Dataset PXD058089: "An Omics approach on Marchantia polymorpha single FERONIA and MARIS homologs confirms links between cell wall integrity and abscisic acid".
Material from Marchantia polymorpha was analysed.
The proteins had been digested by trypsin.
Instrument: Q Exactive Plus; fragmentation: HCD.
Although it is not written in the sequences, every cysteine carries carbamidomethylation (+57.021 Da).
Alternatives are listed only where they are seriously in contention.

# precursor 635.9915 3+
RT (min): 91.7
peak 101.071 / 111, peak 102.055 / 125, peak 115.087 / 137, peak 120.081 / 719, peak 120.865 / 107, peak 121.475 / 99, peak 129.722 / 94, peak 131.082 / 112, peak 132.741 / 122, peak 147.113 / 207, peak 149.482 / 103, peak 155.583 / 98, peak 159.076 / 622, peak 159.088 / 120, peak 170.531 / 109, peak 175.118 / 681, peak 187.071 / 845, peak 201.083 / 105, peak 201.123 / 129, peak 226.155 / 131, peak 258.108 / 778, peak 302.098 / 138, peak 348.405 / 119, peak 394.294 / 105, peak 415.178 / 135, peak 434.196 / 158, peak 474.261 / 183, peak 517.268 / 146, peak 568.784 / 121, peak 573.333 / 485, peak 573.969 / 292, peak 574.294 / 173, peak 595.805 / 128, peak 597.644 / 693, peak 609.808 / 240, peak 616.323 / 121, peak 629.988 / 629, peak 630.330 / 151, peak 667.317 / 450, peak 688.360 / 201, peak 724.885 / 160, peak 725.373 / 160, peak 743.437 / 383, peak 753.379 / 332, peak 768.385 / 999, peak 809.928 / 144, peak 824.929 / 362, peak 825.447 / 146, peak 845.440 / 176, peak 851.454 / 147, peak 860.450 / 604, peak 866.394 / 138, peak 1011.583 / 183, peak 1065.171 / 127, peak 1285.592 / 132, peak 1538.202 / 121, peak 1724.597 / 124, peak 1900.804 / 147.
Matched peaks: none made
ID: not identified
Precursor neutral mass: 1904.953 Da